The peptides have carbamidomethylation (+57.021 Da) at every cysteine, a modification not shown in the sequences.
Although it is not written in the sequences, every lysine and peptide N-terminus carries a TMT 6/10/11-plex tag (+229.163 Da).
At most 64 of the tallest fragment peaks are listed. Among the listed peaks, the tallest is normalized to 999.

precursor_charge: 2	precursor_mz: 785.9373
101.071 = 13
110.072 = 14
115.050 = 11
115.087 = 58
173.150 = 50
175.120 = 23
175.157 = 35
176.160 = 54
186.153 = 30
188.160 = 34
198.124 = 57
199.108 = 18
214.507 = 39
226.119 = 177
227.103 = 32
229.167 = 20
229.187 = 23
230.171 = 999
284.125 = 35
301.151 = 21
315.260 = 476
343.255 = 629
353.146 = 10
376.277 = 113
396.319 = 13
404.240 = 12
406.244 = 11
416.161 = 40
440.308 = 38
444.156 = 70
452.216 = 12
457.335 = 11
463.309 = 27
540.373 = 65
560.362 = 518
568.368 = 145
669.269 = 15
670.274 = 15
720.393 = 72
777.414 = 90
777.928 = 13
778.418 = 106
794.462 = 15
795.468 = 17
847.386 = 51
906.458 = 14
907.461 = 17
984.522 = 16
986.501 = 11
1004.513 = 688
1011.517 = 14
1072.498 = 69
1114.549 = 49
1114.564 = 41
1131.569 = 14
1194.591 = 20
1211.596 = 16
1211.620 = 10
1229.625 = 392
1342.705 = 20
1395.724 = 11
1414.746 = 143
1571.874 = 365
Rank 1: LPQPEGCPSK
Confidence: very high
Mods: only the fixed ones
Molecular formula: C63[13C]8H117N15[15N]2O20S
Intensity explained: 55%
Bond coverage: 9 of 9
Stretches of unproven order: none
Interpreted peaks: 230.171 [tag ion], 343.255 [b1], 560.362 [y3], 315.260 [a1], 568.368 [b3], 376.277 [y1], 777.414 [y5], 720.393 [y4], 444.156 [internal PEGC], 540.373 [a3], 1114.549 [y8-17], 440.308 [b2], 284.125 [internal PEG], 463.309 [y2], 1211.596 [y9-17], 794.462 [b5], 669.269 [internal PQPEGC], 1131.569 [y8], 1011.517 [b7], 906.458 [y6], 101.071 [Imm-Q], 452.216 [internal PQPE]

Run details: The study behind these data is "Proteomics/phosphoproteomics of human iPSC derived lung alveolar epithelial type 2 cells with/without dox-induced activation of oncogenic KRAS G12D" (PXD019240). Sample source (organism): Homo sapiens. Cleaved with trypsin. Which instrument? Q Exactive HF-X. Fragment m/z values are singly charged equivalents where a charge could be assigned, and as recorded otherwise.